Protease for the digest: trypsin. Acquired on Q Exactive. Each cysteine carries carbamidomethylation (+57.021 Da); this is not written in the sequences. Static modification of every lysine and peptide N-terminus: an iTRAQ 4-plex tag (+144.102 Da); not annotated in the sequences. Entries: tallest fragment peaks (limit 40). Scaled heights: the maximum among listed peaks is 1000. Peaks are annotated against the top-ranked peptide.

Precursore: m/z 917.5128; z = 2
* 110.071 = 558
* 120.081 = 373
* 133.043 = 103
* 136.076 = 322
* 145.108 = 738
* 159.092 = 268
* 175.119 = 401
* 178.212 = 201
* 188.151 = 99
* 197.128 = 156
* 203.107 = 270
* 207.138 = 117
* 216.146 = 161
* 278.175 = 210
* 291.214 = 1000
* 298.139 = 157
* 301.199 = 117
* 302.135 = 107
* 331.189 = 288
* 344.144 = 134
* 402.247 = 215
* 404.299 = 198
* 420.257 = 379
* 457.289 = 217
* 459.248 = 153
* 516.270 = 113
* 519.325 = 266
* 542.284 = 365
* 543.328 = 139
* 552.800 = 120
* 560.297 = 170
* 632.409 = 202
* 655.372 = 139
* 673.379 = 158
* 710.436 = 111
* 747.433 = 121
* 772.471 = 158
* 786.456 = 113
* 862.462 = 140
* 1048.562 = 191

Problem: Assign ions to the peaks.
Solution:
mz,ion
291.21,y1 +K
420.26,y2 +E
519.33,y3 +V
632.41,y4 +L
747.43,y5 +D
862.46,y6 +D
1048.56,y8 +SV
331.19,b1 +W
459.25,b2 +Q
560.30,b3 +T
673.38,b4 +L
786.46,b5 +L
402.25,y2-H2O
516.27,y8-NH3++
542.28,b3-H2O
655.37,b4-H2O
302.14,int SVD
344.14,int DDL
159.09,W immonium
145.11,tag ion

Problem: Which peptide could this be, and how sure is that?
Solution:
1. WQTLLSVDDLVEK (0.99)

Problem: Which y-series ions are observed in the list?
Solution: y1, y2, y3, y4, y5, y6 and y8.

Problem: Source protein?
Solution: N-acetylglucosamine-6-sulfatase (Gns, Q8BFR4), residues 285 to 297.